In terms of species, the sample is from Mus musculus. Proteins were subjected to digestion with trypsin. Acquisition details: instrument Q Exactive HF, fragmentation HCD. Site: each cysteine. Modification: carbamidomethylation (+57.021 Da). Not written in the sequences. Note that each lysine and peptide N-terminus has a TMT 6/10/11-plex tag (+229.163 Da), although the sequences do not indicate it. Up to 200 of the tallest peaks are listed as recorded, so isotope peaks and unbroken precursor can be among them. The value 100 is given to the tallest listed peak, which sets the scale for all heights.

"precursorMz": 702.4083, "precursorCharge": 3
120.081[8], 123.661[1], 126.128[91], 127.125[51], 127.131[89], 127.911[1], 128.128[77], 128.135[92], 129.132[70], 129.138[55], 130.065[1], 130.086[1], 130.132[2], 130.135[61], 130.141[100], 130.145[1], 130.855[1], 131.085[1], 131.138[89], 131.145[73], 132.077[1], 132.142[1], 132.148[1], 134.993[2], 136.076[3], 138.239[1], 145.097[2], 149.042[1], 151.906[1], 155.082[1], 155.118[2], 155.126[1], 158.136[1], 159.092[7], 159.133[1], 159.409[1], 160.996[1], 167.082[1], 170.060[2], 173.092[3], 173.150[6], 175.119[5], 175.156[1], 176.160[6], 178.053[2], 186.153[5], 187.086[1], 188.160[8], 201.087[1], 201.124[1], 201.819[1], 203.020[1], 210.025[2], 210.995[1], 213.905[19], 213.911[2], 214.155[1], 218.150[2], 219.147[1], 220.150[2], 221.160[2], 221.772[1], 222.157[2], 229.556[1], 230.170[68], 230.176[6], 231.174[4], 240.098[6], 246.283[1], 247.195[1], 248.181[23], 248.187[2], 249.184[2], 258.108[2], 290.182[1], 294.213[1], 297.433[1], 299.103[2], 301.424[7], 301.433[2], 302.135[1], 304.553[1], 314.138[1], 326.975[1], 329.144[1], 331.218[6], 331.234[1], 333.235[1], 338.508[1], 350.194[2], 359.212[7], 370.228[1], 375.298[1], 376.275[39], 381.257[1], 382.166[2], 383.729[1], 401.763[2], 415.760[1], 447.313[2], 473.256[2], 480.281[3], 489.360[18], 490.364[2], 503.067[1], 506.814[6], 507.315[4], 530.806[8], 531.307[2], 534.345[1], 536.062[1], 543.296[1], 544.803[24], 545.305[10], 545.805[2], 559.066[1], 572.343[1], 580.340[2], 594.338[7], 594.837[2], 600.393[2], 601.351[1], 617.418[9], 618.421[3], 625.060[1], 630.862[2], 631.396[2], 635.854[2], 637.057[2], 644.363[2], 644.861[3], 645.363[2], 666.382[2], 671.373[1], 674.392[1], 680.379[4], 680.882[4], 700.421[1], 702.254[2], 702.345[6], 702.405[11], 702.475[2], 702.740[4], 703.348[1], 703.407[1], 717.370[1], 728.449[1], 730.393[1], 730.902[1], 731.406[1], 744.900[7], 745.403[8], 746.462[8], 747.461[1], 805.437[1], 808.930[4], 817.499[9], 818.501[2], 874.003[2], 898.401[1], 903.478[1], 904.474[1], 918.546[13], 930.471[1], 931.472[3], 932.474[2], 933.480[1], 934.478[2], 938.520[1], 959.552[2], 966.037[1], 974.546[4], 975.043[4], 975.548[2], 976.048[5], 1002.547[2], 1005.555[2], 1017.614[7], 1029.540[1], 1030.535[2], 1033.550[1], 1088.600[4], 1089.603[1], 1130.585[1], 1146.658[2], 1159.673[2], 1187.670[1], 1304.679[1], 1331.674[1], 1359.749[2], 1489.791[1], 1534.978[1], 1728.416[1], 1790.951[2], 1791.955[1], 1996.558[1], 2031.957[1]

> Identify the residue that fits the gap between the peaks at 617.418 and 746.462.
A residue mass of 129.043, that of glutamate (E), matches the observed gap of 129.044.

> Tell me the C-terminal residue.
Lysine, i.e. K.

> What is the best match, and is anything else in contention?
ENKEEVTAEQLK (0.99)

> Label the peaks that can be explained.
- 130.141: reporter ion
- 128.135: reporter ion
- 126.128: reporter ion
- 127.131: reporter ion
- 131.138: reporter ion
- 128.128: reporter ion
- 131.145: reporter ion
- 129.132: reporter ion
- 230.170: whole tag
- 130.135: reporter ion
- 129.138: reporter ion
- 127.125: reporter ion
- 376.275: y1
- 544.803: b5++
- 489.360: y2
- 918.546: y6
- 702.405: p+++
- 545.305: b5++ isotope
- 617.418: y3
- 817.499: y5
- 746.462: y4
- 745.403: b9++ isotope
- 594.338: b6++
- 359.212: b1
- 744.900: b9++
- 1017.614: y7
- 331.218: a1
- 680.882: b8++ isotope
- 808.930: b10++
- 1088.600: b5
- 680.379: b8++
- 231.174: whole tag isotope
- 702.740: p+++ isotope
- 480.281: b4++
- 618.421: y3 isotope
- 644.861: b7++
- 635.854: b7-H2O++
- 818.501: y5 isotope
- 959.552: b4
- 600.393: y3-NH3
- 1146.658: y8
- 1159.673: a6
- 594.837: b6++ isotope
- 545.805: b5++ 2nd isotope
- 130.132: reporter ion
- 1359.749: b8
- 473.256: b2
- 645.363: b7++ isotope
- 874.003: y11++
- 490.364: y2 isotope
- 671.373: b8-H2O++
- 730.393: NKEE internal
- 601.351: NKE internal
- 728.449: y4-H2O
- 747.461: y4 isotope
- 130.145: reporter ion
- 302.135: TAE internal
- 1187.670: b6
- 132.142: reporter ion isotope
- 132.148: reporter ion isotope
- 1089.603: b5 isotope
- 415.760: b3++
- 329.144: AEQ internal

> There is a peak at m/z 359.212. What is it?
The ion at m/z 359.212 is b1, corresponding to the first residue (E), charge 1+.

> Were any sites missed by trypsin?
Total missed: 1 (after K3).